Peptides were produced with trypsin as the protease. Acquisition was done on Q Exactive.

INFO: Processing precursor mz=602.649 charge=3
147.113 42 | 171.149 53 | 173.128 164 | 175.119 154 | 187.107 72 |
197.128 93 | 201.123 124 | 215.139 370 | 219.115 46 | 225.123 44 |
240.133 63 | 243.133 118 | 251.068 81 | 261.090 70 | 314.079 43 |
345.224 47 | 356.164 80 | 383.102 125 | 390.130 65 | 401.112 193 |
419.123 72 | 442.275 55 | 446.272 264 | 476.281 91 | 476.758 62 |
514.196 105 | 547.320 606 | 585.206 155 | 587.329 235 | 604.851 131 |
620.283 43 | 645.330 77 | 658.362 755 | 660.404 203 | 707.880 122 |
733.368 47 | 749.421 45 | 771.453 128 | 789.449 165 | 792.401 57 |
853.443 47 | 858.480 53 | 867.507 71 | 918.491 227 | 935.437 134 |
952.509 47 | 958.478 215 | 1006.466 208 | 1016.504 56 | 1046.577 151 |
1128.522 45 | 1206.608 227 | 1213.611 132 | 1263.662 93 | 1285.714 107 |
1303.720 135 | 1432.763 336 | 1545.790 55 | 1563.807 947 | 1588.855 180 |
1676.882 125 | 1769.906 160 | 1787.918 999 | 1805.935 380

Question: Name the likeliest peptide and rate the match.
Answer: ELMEEKKEEITGTLR (confidence 0.99)

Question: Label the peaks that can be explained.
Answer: y1 (175.119); a2 (215.139); b2-H2O (225.123); b2 (243.133); int. ME (261.090); b3-H2O (356.164); int. MEE (390.130); y4 (446.272); y5 (547.320); y6 (660.404); y12-H2O²⁺ (707.880); y7 (789.449); y8 (918.491); y9 (1046.577); b9-H2O (1128.522); y11-H2O (1285.714); y11 (1303.720); y12 (1432.763); y13-H2O (1545.790); y13 (1563.807); y14 (1676.882); precursor (1805.935)

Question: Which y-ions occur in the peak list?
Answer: y1, y4, y5, y6, y7, y8, y9, y11, y12, y13 and y14.